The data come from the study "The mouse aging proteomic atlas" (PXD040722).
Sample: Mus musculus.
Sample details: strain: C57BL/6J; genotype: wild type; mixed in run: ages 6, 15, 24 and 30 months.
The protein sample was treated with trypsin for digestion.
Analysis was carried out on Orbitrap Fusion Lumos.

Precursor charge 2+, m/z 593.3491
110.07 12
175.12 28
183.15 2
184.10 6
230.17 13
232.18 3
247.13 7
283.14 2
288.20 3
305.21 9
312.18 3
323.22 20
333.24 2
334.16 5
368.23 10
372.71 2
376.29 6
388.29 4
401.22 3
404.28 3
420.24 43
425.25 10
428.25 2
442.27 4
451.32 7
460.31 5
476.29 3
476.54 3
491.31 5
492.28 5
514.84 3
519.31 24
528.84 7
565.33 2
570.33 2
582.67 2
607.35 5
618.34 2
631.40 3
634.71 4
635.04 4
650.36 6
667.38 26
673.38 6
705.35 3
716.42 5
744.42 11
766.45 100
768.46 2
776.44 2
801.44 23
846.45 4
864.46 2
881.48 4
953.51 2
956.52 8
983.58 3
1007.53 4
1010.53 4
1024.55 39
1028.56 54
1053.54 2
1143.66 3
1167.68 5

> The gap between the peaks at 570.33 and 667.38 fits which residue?
The gap amounts to 97.05; the matching residue is proline (P) at residue mass 97.05.

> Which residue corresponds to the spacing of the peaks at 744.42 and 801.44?
The residue matching the gap of 57.02 is glycine (G), residue mass 57.02.

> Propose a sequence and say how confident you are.
(+304.21)-DVPGAGPLR
Conf.: 0.99

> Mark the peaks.
y(1) = 175.12 | y(2) = 288.20 | y(4) = 442.27 | y(6) = 570.33 | y(7) = 667.38 | y(8) = 766.45 | b(1) = 420.24 | b(2) = 519.31 | b(4) = 673.38 | b(5) = 744.42 | b(6) = 801.44 | y(3)-NH3 = 368.23 | y(4)-NH3 = 425.25 | y(7)-NH3 = 650.36 | a(2) = 491.31 | a(5) = 716.42 | int. PGAG = 283.14 | whole tag = 305.21